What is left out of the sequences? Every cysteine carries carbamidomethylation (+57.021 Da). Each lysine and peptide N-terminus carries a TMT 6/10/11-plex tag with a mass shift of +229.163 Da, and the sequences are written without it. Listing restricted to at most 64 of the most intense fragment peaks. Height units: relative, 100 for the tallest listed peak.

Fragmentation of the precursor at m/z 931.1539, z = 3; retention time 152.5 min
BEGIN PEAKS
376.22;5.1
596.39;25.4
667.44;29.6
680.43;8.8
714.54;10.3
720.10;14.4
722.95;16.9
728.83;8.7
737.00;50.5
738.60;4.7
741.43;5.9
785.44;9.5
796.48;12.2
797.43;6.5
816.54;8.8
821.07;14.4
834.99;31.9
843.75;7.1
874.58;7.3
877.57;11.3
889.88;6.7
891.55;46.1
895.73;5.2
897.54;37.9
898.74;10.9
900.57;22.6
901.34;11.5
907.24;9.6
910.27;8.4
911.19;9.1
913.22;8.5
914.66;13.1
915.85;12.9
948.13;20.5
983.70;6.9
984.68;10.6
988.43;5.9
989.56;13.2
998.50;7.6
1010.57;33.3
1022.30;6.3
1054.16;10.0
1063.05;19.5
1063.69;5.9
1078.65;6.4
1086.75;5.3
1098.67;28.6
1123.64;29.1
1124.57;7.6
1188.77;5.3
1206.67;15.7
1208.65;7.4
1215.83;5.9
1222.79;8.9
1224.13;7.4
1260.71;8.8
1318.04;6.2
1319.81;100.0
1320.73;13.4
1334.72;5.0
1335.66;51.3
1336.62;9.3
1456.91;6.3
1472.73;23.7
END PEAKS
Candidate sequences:
  DQLQTFS(+27.99)EEHPVLLTEAPLNPR (fair)
  DQLQT(+27.99)FSEEHPVLLTEAPLNPR (speculative)
Same sequence; the site is what is uncertain.
From protein: Alpha-centractin (ACTR1A, P61163); Measured neutral mass: 2790.440 Da
Annotation for the first candidate:
596.39,y5
667.44,y6
714.54,b4
720.10,y13-H2O^2
728.83,y13^2
737.00,b10^2
785.44,b11^2
796.48,y7
816.54,y21^3
834.99,b12^2
891.55,b13^2
897.54,y8
898.74,y8 isotope
948.13,b14^2
998.50,b15^2
1010.57,y9
1054.16,b16-H2O^2
1063.05,b16^2
1098.67,b17^2
1123.64,y10
1124.57,y10 isotope
1206.67,b8
1222.79,y11
1224.13,y21^2
1260.71,b20^2
1319.81,y12
1320.73,y12 isotope
1335.66,b9
1336.62,b9 isotope
1456.91,y13
1472.73,b10

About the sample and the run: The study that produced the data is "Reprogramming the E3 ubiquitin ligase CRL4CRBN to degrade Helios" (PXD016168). The sample derives from Homo sapiens. Conditions of this sample: run type: fraction series; strain: Jurkat; material: cells; health: T-cell acute lymphoblastic leukemia cell line; time: 4 hours; tmt channels: vehicle (DMSO) x3, ALV1 1 µM, ALV2 1 µM; fraction: 23. Cleavage enzyme: trypsin. MS/MS on Orbitrap Fusion Lumos, fragmentation by CID. Fragment m/z values are accurate only to about 0.5.